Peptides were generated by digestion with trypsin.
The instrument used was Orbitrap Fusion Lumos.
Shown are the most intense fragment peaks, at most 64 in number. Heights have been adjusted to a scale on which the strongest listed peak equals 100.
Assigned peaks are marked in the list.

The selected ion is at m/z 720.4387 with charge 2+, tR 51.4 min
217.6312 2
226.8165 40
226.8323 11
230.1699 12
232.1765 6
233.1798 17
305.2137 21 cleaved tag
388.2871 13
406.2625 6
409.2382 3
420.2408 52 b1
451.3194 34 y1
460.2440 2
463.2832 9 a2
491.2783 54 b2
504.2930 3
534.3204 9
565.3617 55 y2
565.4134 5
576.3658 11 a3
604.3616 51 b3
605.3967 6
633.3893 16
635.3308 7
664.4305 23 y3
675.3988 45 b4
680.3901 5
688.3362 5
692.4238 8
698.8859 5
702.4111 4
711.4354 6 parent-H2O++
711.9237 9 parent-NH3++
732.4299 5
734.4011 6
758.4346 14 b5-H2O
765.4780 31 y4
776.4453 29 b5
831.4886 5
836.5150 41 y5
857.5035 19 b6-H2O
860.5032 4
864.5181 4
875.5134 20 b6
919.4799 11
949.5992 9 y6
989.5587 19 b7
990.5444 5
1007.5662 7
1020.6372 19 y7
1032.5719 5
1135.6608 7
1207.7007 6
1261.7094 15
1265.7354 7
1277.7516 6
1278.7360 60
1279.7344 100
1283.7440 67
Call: [+304.2071]-DAIATVNK[+304.2071]
Confidence: 99%
Other candidates: none in contention
Modifications: a TMTpro tag on the N-terminus and a TMTpro tag on K8 | Calculated monoisotopic mass: 1438.8641 Da | Error: -0.9 ppm | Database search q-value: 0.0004 | Measured neutral mass: 1438.863 Da | Order not fixed by the main ion series: none